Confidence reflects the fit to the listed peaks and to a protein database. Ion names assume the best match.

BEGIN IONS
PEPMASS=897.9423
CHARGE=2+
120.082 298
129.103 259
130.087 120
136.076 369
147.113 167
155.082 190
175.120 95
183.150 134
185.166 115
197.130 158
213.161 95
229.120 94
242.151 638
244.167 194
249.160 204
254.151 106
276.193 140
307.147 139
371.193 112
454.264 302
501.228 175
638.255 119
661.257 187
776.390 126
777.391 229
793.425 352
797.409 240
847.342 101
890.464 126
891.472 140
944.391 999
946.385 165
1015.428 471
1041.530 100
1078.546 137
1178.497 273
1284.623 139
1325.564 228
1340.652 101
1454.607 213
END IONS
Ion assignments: 120.082 [imm(F)] | 129.103 [y1-H2O] | 130.087 [y1-NH3] | 136.076 [imm(Y)] | 147.113 [y1] | 249.160 [a2] | 454.264 [y4] | 776.390 [y7-NH3] | 793.425 [y7] | 1041.530 [y9] | 1284.623 [y12]
Likeliest peptide: IYSFGGEFTPNQPID[Dehydrated]K - unlikely
Neutral mass: 1793.870 Da

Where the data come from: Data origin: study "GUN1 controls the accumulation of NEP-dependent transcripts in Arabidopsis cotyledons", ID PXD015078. The sample under study is from Arabidopsis thaliana. Sample conditions: strain: Col-0; genotype: wild type; material: seedlings (cotyledons); treatment: lincomycin; time: 6 days after sowing; extract: soluble protein fraction. Peptides were produced with trypsin as the protease. The peptides were measured on Q Exactive.